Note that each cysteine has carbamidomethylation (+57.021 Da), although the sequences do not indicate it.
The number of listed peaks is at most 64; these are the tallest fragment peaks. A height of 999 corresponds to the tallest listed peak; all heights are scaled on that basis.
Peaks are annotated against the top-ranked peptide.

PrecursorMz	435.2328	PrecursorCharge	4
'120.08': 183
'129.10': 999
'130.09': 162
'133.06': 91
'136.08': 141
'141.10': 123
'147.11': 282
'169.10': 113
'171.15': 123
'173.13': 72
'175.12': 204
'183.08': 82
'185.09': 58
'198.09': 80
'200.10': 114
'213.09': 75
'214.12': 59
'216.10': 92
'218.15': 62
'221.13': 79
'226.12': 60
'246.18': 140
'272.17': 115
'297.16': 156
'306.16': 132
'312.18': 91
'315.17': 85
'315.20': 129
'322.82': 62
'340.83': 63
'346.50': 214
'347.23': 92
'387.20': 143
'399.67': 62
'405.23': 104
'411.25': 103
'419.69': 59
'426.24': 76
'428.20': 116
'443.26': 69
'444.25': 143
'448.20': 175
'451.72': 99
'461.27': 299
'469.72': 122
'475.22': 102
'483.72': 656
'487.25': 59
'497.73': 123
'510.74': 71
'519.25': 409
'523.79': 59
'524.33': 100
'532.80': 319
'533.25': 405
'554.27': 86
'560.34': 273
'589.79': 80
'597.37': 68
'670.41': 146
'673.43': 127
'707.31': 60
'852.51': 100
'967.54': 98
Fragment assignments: 120.08 [immonium F], 129.10 [y(1)-H2O], 130.09 [y(1)-NH3], 141.10 [a(2)], 147.11 [y(1)], 169.10 [b(2)], 246.18 [y(2)], 297.16 [internal VNT-H2O], 315.17 [internal VNT], 347.23 [y(3)], 419.69 [b(7)++], 443.26 [y(4)-H2O], 444.25 [y(4)-NH3], 461.27 [y(4)], 483.72 [b(8)++], 533.25 [b(9)++], 554.27 [b(5)], 560.34 [y(5)], 589.79 [b(10)++], 673.43 [y(6)]
Rank 1: APTFHHM[+15.9949]QVLVNTVK [98%]
Modifications: oxidation on M7
Elemental formula: C78H124N22O21S
Error: -0.6 ppm
Explained intensity: 48%
Backbone bonds with an ion: 10 of 14
Species: Nematostella vectensis
Residues the ladder does not order: A1-P2, T3-H5, H6-M7

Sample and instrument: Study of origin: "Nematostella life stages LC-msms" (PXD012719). The sample comes from Nematostella vectensis. Digestion enzyme: trypsin. MS/MS on Q Exactive, fragmentation by HCD.